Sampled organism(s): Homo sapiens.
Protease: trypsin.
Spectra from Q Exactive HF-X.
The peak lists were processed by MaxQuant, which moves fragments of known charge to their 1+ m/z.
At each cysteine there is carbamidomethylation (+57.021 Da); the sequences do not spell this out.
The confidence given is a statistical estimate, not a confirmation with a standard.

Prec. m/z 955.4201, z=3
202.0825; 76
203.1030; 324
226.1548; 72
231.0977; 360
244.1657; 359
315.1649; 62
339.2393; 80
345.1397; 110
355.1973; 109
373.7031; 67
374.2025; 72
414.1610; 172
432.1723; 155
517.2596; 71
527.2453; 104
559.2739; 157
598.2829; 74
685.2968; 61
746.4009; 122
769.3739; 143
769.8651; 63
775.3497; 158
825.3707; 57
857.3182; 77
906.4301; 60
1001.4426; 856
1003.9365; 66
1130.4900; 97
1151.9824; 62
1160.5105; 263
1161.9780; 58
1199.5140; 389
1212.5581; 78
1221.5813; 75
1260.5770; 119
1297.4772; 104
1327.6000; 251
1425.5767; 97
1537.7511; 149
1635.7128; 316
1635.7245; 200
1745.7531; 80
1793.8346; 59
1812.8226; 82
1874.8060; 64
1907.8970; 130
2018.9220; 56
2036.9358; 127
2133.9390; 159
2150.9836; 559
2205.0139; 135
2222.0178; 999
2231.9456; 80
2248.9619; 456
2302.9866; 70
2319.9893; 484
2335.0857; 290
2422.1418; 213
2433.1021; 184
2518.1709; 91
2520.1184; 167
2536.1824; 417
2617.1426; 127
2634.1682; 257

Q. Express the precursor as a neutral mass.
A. 2863.238 Da [(m/z − 1.00728) × 3].

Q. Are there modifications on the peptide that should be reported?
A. Yes. To be listed: phosphorylation on S15.

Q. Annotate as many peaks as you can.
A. int. NS (202.08); a2 (203.10); y2-H2O (226.15); b2 (231.10); y2 (244.17); int. NSL (315.16); int. PIK (339.24); b3 (345.14); y3-H2O (355.20); b4-H2O (414.16); b4 (432.17); b5-H2O (527.25); y5 (559.27); b6-H2O (598.28); y14-H3PO4(2+) (769.37); y7 (775.35); y9 (1001.44); y10 (1130.49); y20-NH3(2+) (1151.98); y20(2+) (1160.51); y11-H3PO4 (1199.51); y22(2+) (1260.58); y11 (1297.48); y12-H3PO4 (1327.60); y12 (1425.58); y14-H3PO4 (1537.75); y14 (1635.71); y15-H2O (1745.75); y16-H3PO4 (1793.83); y16-NH3 (1874.81); y17-H3PO4 (1907.90); y18-H3PO4 (2036.94); y19-H3PO4 (2150.98); y20-H3PO4 (2222.02); y19-NH3 (2231.95); y19 (2248.96); y20-NH3 (2302.99); y20 (2319.99); y21-H3PO4 (2335.09); y22-H3PO4 (2422.14); y21 (2433.10); y22 (2520.12); y23-H3PO4 (2536.18); y23-NH3 (2617.14); y23 (2634.17)

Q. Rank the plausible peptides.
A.
1. TENSLANENQQPIKS(+79.97)EPESEGEEPK | 99%